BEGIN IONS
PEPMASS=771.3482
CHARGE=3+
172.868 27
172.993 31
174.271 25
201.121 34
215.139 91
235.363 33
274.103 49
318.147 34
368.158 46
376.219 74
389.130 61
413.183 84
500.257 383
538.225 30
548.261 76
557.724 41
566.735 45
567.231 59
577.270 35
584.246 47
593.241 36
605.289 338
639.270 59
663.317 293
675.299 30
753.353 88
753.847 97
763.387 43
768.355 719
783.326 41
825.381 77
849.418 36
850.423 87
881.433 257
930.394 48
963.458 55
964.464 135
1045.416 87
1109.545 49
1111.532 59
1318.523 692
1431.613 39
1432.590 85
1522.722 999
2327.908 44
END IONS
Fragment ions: y3 376.219, y5 548.261, y6 605.289, y7 768.355, y8 881.433, y10 1109.545, b5 639.270, b7 783.326, b8 930.394, b9 1045.416, b10++ 566.735, b12 1318.523, b13 1431.613, b10-H2O++ 557.724, b11-H2O++ 593.241, a2 201.121, int(SEG) 274.103, int(DSAD) 389.130, b10++ isotope 567.231
Hits: {"LDH(+57.02)SEGSFDSADLIYGGDTQK": "very weak, 25%", "(+57.02)-LDHSEGSFDSADLIYGGDTQK": "very weak, 20%", "LD(+57.02)HSEGSFDSADLIYGGDTQK": "very weak, 15%", "LDHSE(+57.02)GSFDSADLIYGGDTQK": "very weak, 10%", "something unlisted": "very weak, 30%"}
Same sequence; the site is what is uncertain.

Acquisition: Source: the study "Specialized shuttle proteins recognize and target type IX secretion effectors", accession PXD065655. Organism: Flavobacterium johnsoniae. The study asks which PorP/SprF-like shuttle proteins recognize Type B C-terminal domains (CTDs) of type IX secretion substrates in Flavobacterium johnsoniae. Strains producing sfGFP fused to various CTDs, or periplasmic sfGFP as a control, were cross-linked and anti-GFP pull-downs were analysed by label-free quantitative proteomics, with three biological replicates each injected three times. Recorded for this sample: strain: CJ1827 (streptomycin-resistant derivative of ATCC 17061); material: cell lysate; medium: Casitone Yeast Extract (CYE); extract: anti-GFP co-immunoprecipitation after DSSO cross-linking. Proteolytic enzyme: trypsin. Instrument of acquisition: Q Exactive Plus. Fragments with a clear isotope pattern were recalculated as singly charged ions.